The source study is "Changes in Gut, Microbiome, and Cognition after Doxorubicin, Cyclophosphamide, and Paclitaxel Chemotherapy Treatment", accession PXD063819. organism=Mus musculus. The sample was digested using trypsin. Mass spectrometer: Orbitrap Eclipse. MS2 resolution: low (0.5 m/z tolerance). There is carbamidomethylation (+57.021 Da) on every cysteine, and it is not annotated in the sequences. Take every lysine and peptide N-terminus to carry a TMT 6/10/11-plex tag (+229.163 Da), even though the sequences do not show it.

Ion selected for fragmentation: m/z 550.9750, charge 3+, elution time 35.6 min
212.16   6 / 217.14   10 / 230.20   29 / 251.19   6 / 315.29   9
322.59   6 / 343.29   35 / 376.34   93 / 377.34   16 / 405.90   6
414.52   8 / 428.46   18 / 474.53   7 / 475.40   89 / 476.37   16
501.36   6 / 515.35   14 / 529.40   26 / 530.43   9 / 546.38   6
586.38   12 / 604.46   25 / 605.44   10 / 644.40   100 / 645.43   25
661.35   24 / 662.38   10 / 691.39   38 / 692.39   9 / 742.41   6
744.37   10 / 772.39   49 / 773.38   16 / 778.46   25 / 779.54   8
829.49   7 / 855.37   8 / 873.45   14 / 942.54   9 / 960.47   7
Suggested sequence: LWDQTSSEVK [0.99]
PTMs: only the fixed ones; Monoisotopic mass: 1649.9030 Da; Precursor error: +0.1 ppm; Share of listed intensity explained: 82%; Backbone bonds with an ion: 9 of 9; Protein: Retinol dehydrogenase 7 (Rdh7, O88451); Precursor neutral mass: 1649.903 Da; Residues whose order the peaks leave open: none
Peak identities:
376.34  y1
475.40  y2
604.46  y3
691.39  y4
778.46  y5
343.29  b1
529.40  b2
644.40  b3
772.39  b4
873.45  b5
960.47  b6
586.38  y3-H2O
428.46  b5-H2O²⁺
942.54  b6-H2O
515.35  b7-H2O²⁺
315.29  a1
501.36  a2
377.34  y1 13C
476.37  y2 13C
530.43  b2 13C
605.44  y3 13C
645.43  b3 13C
692.39  y4 13C
773.38  b4 13C
779.54  y5 13C